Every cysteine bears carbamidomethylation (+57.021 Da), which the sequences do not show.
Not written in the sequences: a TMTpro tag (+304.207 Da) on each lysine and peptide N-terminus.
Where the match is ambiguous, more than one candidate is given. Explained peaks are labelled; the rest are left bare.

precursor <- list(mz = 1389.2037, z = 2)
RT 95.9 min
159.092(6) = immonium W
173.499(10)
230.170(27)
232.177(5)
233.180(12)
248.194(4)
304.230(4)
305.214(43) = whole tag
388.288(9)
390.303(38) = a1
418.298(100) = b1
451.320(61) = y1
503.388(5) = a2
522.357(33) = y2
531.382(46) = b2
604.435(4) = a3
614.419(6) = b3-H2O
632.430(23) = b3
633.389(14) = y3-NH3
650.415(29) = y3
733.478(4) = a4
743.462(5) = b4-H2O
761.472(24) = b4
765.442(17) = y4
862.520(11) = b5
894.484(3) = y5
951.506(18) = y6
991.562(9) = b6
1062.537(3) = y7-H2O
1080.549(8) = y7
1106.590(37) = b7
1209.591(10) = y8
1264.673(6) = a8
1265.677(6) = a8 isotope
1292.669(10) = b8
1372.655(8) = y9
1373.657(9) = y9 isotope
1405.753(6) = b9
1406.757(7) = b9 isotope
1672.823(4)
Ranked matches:
- LLTETEDWLYEEGEDQAK (near certain)
Mods: only the fixed ones
Chemical formula: C111[13C]14H191N23[15N]4O43
Cleavages seen: 17 of 17
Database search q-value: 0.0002
From protein: Heat shock protein 105 kDa (Hsph1, Q66HA8)
Protein positions: 669-686
Observed mass: 2776.393 Da
Stretches of unproven order: none

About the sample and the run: The origin of the sample is Rattus norvegicus. Recorded for this sample: material: whole brain. The peptides result from digestion with trypsin. Instrument: Orbitrap Fusion (fragmentation by HCD).